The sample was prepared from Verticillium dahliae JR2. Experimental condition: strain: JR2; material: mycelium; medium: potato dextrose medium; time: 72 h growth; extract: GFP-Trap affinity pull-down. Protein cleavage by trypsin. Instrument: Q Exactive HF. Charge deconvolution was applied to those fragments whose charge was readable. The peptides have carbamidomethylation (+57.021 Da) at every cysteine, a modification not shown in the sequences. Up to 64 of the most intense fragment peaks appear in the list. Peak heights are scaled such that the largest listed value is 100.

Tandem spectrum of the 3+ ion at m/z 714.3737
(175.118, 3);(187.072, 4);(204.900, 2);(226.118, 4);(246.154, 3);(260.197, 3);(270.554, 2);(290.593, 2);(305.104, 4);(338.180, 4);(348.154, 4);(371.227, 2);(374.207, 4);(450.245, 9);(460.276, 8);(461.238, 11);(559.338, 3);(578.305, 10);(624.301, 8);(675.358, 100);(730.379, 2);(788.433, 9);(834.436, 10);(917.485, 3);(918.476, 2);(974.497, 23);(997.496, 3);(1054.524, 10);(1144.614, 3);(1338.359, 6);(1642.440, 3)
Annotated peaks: y1+ +R (175.118) | y2+ +A (246.154) | y4+ +GF (450.245) | y5+ +Q (578.305) | y6+ +P (675.358) | y6++ (338.180) | y7+ +L (788.433) | y8+ +E (917.485) | y9+ +G (974.497) | y11+ +GL (1144.614) | b3+ +SPY (348.154) | b4+ +I (461.238) | b5+ +Y (624.301) | b7+ +PL (834.436) | b8+ +Y (997.496) | b9+ +G (1054.524) | internal GE (187.072) | internal PQ (226.118) | internal PYI (374.207)
Top candidate: SPYIYPLYGLGELPQGFAR
Estimated probability: 99%
Mods: none | Molecular formula: C103H149N23O27 | Monoisotopic mass: 2140.0993 Da | Error: -0.0 ppm | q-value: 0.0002